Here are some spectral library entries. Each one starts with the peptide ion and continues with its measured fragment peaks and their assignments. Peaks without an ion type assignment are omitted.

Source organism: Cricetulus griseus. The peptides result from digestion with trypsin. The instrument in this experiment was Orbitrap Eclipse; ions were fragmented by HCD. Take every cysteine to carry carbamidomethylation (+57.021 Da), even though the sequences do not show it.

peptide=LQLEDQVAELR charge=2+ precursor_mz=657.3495
1072.558 = 100% y9
242.149 = 61% b2
959.474 = 40% y8
830.432 = 30% y7
225.123 = 22% b2-NH3
488.279 = 17% y4
715.409 = 17% y6
175.119 = 13% y1
288.202 = 12% y2
1183.588 = 11% y10-NH3
591.806 = 10% y10-H2O^2
355.233 = 9% b3
214.155 = 7% a2
417.245 = 6% y3
Match probability: 90%